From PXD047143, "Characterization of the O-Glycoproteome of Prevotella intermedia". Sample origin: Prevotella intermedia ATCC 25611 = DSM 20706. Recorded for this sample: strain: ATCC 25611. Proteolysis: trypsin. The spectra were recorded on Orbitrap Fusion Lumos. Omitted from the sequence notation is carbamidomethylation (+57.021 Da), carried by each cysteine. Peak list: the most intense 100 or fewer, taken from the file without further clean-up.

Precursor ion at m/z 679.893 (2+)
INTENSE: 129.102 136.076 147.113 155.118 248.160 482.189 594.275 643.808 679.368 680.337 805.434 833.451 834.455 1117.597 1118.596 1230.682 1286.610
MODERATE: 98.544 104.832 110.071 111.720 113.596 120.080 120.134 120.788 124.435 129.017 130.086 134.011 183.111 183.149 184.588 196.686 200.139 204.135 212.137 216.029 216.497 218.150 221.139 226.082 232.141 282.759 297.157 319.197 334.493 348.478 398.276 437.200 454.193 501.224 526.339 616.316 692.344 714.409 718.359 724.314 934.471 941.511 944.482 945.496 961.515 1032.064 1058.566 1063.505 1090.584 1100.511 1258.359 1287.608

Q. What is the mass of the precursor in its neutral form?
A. 1357.771 Da, i.e. (m/z − 1.00728) × 2.

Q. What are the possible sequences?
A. KLGVQPGFNVTAK
Probability correct: 0.99

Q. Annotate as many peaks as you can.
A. 120.080 [immonium F], 129.102 [y1-H2O], 130.086 [y1-NH3], 147.113 [y1], 200.139 [y2-H2O], 218.150 [y2], 319.197 [y3], 398.276 [b4], 526.339 [b5], 833.451 [y8], 834.455 [y8+i], 941.511 [b9], 944.482 [y9-NH3], 961.515 [y9], 1117.597 [y11], 1118.596 [y11+i], 1230.682 [y12]

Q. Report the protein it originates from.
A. Outer membrane protein beta-barrel domain-containing protein (CTI18_09685, A0A2G8I6R5), residues 115 to 127 (not unique: other genes encoding it, 9).

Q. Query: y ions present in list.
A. y1, y2, y3, y8, y9, y11 and y12.

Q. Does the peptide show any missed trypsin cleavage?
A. The chain stayed uncut after K1, which makes 1.